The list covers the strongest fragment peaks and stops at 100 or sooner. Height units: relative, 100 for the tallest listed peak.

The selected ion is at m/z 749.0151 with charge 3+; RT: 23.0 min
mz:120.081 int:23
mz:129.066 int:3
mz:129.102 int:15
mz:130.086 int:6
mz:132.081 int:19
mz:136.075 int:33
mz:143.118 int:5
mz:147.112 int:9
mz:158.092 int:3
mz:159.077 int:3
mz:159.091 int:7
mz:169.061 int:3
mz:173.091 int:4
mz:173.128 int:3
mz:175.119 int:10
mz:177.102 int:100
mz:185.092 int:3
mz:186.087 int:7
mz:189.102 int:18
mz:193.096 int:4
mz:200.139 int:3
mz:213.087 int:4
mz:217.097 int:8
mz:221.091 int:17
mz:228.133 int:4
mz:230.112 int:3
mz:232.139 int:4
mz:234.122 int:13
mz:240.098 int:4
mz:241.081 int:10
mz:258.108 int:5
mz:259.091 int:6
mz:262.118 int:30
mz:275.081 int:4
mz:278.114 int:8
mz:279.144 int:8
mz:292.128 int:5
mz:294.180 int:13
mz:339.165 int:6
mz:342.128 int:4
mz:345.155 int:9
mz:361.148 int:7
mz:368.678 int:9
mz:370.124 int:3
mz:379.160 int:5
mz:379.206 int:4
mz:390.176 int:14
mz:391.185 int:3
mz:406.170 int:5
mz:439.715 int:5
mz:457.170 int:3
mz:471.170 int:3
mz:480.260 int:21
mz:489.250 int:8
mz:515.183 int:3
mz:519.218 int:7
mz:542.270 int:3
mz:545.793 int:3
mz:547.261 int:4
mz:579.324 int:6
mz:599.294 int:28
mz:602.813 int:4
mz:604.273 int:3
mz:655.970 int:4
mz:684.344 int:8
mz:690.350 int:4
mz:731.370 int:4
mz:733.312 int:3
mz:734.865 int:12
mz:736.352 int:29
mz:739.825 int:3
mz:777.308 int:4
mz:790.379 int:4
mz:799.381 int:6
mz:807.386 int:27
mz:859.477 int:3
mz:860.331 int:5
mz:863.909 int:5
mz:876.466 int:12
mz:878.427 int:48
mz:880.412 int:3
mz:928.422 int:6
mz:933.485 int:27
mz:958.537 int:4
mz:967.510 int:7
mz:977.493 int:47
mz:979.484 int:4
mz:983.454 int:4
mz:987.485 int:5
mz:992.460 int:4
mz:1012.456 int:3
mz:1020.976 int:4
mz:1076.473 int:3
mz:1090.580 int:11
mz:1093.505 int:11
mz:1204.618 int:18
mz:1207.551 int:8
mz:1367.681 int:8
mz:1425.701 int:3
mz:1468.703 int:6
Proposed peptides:
- [Carbamidomethyl]-FGQEEETYNIVAAHGYFGR (prob. 0.85)
Modified residues: carbamidomethylation on the N-terminus
Molecular formula: C101H141N27O32
Calculated mass: 2244.0236 Da
Protein: Photosystem II protein D1 (psbA, P83755)
Location: 239-257
Observed mass: 2244.023 Da
Peak identities: immonium F (120.08), immonium Y (136.08), y1-NH3+ (158.09), y1+ (175.12), a1+ (177.10), internal GQ (186.09), internal GY-CO (193.10), internal NI-CO (200.14), internal GY (221.09), internal NI (228.13), internal QE-CO (230.11), y2+ (232.14), a2+ (234.12), internal QE-H2O (240.10), internal EE-H2O (241.08), internal QE (258.11), internal EE (259.09), b2+ (262.12), internal YN (278.11), internal TYN-H2O (361.15), y6++ (368.68), internal TYN (379.16), y3+ (379.21), b3+ (390.18), y8++ (439.72), y9++ (489.25), b4+ (519.22), y4+ (542.27), y10++ (545.79), y5+ (599.29), y11++ (602.81), y12++ (684.34), y13++ (734.87), y6+ (736.35), b6+ (777.31), y14-H2O++ (790.38), y14++ (799.38), y7+ (807.39), b7-H2O+ (860.33), y15++ (863.91), y8+ (878.43), y16++ (928.42), y9+ (977.49), y17-H2O++ (983.45), y17++ (992.46), y18-NH3++ (1012.46), y18++ (1020.98), y10+ (1090.58), y11+ (1204.62), y12+ (1367.68)

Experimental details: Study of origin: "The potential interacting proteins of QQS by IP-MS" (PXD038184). Material from Arabidopsis thaliana was analysed. Conditions of this sample: material: anthers; time: flower stage 12-15; extract: immunoprecipitate. The peptides result from digestion with trypsin. Which instrument and fragmentation? LTQ and HCD.